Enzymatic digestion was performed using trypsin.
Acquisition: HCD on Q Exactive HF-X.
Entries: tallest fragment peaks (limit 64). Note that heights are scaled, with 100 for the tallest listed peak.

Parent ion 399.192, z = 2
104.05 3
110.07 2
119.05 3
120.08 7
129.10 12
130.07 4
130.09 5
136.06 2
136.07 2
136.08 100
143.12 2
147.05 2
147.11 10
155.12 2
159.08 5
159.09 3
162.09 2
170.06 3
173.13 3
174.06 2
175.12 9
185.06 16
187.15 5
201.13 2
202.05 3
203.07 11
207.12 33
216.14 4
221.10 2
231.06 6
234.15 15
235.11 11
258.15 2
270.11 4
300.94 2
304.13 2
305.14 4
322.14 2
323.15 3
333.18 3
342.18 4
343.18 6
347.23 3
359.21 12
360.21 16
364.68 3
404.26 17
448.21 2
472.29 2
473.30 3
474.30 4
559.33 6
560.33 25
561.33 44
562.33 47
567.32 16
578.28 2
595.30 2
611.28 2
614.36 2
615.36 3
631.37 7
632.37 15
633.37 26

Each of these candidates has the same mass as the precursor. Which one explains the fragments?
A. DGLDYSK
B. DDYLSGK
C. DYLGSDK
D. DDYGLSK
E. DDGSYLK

D
Series b and y, matched ions: 2 for A, 4 for B, 1 for C, 6 for D and 3 for E.

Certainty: 99%
Peak labels: 136.08: imm Y; 404.26: y4+; 567.32: y5+; 234.15: y2+; 129.10: y1-H2O+; 203.07: a2+; 147.11: y1+; 231.06: b2+; 130.09: y1-NH3+; 216.14: y2-H2O+; 347.23: y3+; 258.15: int. GLS